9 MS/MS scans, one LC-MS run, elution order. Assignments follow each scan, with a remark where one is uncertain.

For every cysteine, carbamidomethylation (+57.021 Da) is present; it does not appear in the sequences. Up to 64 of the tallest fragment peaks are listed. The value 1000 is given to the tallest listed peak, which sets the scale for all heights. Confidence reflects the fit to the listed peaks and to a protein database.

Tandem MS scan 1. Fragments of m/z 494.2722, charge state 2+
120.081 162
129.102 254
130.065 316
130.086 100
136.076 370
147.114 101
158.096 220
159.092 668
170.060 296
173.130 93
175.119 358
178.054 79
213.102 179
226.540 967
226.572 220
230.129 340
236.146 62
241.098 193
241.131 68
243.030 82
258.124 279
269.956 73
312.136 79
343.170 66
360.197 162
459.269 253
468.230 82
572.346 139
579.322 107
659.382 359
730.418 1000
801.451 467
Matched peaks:
  175.119 y1
  360.197 y3
  459.269 y4
  572.346 y5
  659.382 y6
  730.418 y7
  801.451 y8
  258.124 b2
  158.096 y1-NH3
  343.170 y3-NH3
  230.129 a2
  159.092 immonium W
Candidate: WAASLVANR (99%)

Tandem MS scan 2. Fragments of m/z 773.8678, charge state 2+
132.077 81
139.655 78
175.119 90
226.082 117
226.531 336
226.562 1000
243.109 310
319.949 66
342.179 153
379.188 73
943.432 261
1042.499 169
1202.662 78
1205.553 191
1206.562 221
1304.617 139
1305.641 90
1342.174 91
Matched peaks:
  175.119 y1
  943.432 y7
  1042.499 y8
  1205.553 y9
  1304.617 y10
  243.109 b2
  342.179 b3
  226.082 b2-NH3
  1206.562 y9+i
Candidate: NQVYVFQNDTYR (90%)

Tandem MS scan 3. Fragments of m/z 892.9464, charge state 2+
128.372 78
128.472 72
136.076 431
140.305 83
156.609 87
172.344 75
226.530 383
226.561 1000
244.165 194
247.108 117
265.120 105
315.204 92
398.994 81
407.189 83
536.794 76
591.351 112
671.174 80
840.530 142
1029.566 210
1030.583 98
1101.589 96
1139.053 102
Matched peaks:
  244.165 y2
  315.204 y3
  591.351 y5
  1029.566 y10
  407.189 b4
  136.076 immonium Y
Candidate: AAYTYDAGPNAVIYAPK (90%)

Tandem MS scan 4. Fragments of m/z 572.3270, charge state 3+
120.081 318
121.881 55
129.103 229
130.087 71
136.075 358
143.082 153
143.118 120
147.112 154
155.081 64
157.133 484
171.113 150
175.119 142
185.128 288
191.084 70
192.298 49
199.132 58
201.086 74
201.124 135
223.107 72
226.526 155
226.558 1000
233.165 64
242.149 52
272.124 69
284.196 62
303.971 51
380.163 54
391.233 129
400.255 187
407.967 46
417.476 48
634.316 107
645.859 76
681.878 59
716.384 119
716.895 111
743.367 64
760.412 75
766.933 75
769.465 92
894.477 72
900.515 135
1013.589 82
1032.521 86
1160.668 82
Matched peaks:
  147.112 y1
  400.255 y4
  769.465 y7
  900.515 y8
  1013.589 y9
  1160.668 y10
  185.128 b2
  284.196 b3
  129.103 y1-H2O
  130.087 y1-NH3
  157.133 a2
  242.149 int(VAA)
  272.124 int(AAE)
  120.081 immonium F
Candidate: AIVAAEFIMNRVPGVK (99%)

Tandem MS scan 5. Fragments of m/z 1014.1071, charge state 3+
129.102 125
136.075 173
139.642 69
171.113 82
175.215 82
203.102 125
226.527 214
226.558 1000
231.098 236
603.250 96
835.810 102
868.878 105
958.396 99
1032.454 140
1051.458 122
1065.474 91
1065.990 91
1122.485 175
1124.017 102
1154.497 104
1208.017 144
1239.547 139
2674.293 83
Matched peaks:
  1051.458 y9
  958.396 y17²⁺
  1154.497 y20²⁺
  1239.547 y22²⁺
  171.113 b2
  1122.485 y20-CH4SO²⁺
  603.250 b6-NH3
  136.075 immonium Y
Candidate: VAYDNGINMFDTAEVYADGNSEREM[Oxidation]GR (60%) / other (40%)

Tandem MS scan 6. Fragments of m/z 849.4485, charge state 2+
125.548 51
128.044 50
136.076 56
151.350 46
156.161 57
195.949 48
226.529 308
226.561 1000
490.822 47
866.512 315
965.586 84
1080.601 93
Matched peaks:
  866.512 y8
  965.586 y9
  1080.601 y10
Candidate: AASAGM[Oxidation]LDVPLPELAAR (60%) / other (40%)

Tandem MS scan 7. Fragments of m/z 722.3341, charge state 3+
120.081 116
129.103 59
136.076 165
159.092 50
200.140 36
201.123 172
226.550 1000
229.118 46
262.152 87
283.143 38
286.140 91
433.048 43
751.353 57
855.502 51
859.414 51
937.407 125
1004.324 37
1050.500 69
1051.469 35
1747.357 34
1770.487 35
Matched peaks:
  262.152 y2
  751.353 y7
  937.407 y9
  1050.500 y10
  229.118 b2
  286.140 b3
  201.123 a2
  120.081 immonium F
  136.076 immonium Y
Candidate: DLGYFFEDKLGEGSVMDSR (90%)

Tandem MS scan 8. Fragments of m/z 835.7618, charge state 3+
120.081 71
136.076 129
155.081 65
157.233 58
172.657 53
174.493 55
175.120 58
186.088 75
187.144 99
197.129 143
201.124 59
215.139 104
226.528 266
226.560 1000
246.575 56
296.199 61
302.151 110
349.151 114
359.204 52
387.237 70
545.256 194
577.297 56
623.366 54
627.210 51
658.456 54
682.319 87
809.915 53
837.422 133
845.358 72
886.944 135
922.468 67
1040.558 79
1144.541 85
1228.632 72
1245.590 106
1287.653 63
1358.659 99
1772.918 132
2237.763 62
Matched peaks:
  545.256 y5
  682.319 y6
  1144.541 y10
  1245.590 y11
  1358.659 y12
  809.915 y14²⁺
  1772.918 y16
  886.944 y16²⁺
  922.468 y17²⁺
  215.139 b2
  201.124 y2-NH3
  197.129 b2-H2O
  296.199 b3-H2O
  187.144 a2
  302.151 int(PGF)
  349.151 int(NAY)
  120.081 immonium F
  136.076 immonium Y
Candidate: ITVNAYAPGFILTDLAYHPDDAK (90%)

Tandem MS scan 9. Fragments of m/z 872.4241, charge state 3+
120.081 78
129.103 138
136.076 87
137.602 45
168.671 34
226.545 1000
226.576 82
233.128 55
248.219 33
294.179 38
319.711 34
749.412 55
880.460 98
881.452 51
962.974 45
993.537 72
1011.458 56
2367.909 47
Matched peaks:
  294.179 y2
  749.412 y6
  880.460 y7
  993.537 y8
  1011.458 b8
  129.103 y1-H2O
  120.081 immonium F
  136.076 immonium Y
Candidate: SKPFEFQM[Oxidation]PYSTYIMENVLFK (90%)

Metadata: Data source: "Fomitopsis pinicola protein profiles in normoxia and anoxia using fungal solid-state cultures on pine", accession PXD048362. Species: Fomitopsis pinicola. Proteolysis was carried out with trypsin. Data acquired on Orbitrap Exploris 480.